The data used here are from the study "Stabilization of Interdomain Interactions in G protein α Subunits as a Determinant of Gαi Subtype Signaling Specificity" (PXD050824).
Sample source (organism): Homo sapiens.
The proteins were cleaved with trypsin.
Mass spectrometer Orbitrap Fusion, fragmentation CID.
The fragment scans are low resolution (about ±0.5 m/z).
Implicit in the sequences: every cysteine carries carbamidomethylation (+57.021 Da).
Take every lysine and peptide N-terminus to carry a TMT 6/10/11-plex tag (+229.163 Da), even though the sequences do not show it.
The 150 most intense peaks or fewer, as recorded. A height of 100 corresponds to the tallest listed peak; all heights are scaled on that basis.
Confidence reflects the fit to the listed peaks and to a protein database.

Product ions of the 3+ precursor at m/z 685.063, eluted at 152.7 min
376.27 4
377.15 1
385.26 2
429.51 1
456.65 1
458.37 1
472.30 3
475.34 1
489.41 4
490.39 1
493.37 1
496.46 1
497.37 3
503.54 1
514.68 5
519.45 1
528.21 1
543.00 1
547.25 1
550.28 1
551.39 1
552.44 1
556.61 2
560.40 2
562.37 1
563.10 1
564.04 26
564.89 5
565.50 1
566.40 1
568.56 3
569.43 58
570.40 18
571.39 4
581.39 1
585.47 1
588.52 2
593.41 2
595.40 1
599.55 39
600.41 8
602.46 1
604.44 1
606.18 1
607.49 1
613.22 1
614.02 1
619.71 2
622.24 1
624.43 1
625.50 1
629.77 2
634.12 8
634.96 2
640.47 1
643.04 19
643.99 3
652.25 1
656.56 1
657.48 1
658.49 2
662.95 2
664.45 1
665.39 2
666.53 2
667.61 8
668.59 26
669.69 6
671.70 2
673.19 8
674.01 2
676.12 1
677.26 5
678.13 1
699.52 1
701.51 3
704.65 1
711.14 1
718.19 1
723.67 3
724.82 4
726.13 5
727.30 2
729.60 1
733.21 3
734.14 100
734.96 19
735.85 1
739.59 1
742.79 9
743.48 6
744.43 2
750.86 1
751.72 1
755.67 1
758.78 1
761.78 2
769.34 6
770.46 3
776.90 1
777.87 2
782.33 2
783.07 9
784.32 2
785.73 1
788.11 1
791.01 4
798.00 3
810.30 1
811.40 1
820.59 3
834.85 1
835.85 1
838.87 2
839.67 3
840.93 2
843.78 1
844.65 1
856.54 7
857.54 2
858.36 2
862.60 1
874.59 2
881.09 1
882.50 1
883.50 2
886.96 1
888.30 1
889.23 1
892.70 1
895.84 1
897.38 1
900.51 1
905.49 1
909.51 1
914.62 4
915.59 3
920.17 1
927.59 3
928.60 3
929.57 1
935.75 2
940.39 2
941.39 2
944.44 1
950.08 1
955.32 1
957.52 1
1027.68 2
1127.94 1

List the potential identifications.
LEEIAELVASSLPSPLR
Probability: 0.99

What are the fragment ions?
734.14 b12-H2O++; 569.43 y5; 599.55 b9++; 564.04 b8++; 643.04 b10++; 742.79 b12++; 634.12 b10-H2O++; 856.54 y8; 914.62 b6; 927.59 y9; 915.59 b6 M+1; 857.54 y8 M+1; 1027.68 b7

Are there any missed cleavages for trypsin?
Missed cleavages: none.